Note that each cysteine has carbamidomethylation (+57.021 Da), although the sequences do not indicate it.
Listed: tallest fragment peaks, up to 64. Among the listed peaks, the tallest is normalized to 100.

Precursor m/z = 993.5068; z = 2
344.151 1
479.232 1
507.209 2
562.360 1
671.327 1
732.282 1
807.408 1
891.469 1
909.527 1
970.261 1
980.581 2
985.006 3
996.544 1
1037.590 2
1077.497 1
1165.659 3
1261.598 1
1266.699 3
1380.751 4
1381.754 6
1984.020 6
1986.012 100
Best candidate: LDDYVNTQGASLFSVTKK
How sure: 90%
Mods: none | Calculated mass: 1985.0106 Da | Precursor error: -5.8 ppm | Share of listed intensity explained: 89% | Cleavages seen: 9 of 17 | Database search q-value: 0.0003 | Precursor neutral mass: 1984.999 Da
Matched peaks: 1986.012 -> precursor, 1381.754 -> y13 isotope, 1380.751 -> y13, 1165.659 -> y11, 985.006 -> precursor-NH3++, 1266.699 -> y12, 507.209 -> b4, 980.581 -> y9, 1037.590 -> y10, 562.360 -> y5, 344.151 -> b3, 1077.497 -> b10, 909.527 -> y8

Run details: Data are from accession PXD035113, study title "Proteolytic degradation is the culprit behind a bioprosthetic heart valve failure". The sample under study is from Homo sapiens. Peptides were generated by digestion with trypsin. Data were collected on maXis.